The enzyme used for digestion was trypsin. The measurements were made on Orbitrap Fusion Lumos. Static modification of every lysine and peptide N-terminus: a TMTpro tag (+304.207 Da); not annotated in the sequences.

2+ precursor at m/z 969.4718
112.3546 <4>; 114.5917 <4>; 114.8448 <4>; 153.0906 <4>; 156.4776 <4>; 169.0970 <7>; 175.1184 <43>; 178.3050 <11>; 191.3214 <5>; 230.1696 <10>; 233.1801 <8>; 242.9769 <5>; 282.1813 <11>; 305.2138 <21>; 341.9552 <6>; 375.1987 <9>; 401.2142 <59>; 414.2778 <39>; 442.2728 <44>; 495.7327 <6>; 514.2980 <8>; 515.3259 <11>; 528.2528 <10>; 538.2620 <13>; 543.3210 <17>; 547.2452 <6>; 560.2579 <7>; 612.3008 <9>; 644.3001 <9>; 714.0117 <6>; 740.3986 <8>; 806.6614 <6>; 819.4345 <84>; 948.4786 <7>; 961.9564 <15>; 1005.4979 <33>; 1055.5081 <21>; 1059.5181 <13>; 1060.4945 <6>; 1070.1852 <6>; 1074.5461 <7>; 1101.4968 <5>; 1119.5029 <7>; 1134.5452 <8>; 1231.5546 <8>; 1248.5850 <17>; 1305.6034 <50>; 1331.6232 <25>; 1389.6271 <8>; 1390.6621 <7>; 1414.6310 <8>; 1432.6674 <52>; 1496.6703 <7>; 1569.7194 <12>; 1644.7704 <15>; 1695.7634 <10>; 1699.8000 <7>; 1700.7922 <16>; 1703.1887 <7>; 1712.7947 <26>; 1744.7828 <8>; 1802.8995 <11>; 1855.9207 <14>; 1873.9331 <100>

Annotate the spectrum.
175.1184 [y1], 375.1987 [y3], 538.2620 [y4], 819.4345 [y7], 948.4786 [y8], 1005.4979 [y9], 1134.5452 [y10], 1248.5850 [y11], 1496.6703 [y13], 442.2728 [b1], 543.3210 [b2], 1119.5029 [b7], 560.2579 [b7(2+)], 644.3001 [b9(2+)], 401.2142 [y7-18(2+)], 1231.5546 [y11-17], 1331.6232 [y12-64], 1432.6674 [y13-64], 740.3986 [b4-64], 1055.5081 [b7-64], 1101.4968 [b7-18], 414.2778 [a1], 515.3259 [a2], 169.0970 [int(PA)], 282.1813 [int(PAI)], 305.2138 [tag ion]

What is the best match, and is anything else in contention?
HTM(+15.99)NEGEPAIYAER 99%

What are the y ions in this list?
y1, y3, y4, y7, y8, y9, y10, y11 and y13.